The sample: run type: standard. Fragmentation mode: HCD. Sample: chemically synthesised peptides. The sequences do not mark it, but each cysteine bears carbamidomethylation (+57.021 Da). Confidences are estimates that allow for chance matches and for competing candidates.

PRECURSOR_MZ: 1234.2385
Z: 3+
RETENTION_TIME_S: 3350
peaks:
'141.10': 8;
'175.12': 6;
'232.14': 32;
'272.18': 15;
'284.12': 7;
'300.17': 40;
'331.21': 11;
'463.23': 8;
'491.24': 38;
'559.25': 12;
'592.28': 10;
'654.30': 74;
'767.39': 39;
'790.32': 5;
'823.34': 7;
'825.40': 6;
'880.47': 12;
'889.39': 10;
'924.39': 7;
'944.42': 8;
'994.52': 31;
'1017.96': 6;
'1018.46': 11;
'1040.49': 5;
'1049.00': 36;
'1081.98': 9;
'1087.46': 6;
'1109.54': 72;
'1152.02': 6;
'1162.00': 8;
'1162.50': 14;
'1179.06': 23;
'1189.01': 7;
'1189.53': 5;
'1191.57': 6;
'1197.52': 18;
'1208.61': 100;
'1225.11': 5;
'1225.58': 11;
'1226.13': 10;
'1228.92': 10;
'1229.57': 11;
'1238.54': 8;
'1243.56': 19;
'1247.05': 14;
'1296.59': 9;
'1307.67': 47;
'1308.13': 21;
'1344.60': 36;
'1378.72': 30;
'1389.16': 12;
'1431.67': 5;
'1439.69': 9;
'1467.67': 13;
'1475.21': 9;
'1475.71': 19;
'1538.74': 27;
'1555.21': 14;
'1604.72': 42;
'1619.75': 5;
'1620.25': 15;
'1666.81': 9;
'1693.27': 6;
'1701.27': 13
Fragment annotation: 175.12 y1; 232.14 y2; 272.18 a2; 284.12 internal PDA; 300.17 b2; 331.21 y3; 463.23 b3; 491.24 y4; 559.25 internal PDAFQ; 592.28 b4; 654.30 y5; 767.39 y6; 823.34 b6; 825.40 y14-NH3²⁺; 880.47 y7; 924.39 b7; 944.42 b15²⁺; 994.52 y8; 1017.96 b16²⁺; 1018.46 b16²⁺ 13C; 1040.49 y18-NH3²⁺; 1049.00 y18²⁺; 1081.98 b17²⁺; 1087.46 b8; 1109.54 y9; 1162.00 b18²⁺; 1162.50 b18²⁺ 13C; 1179.06 y20²⁺; 1189.01 b19-NH3²⁺; 1197.52 b19²⁺; 1208.61 y10; 1229.57 y21²⁺; 1238.54 b20-NH3²⁺; 1243.56 b9; 1247.05 b20²⁺; 1296.59 b21²⁺; 1307.67 y11; 1344.60 b10; 1378.72 y12; 1389.16 y23²⁺; 1439.69 y24²⁺; 1467.67 b24²⁺; 1475.21 y25²⁺; 1475.71 y25²⁺ 13C; 1538.74 y13; 1555.21 y26²⁺; 1604.72 b12; 1619.75 y27²⁺; 1620.25 y27²⁺ 13C; 1666.81 y14; 1701.27 y28²⁺
Hits: {"LWYECATYRTPYPDAFQCAVVDNLIYCVGR": "secure"}
Modified residues: only the fixed ones
Precursor error: -0.3 ppm
Explained intensity: 90%
Bonds covered: 25 of 29
Precursor neutral mass: 3699.694 Da
Residues whose order the peaks leave open: L1-W2, P11-Y12, P13-A15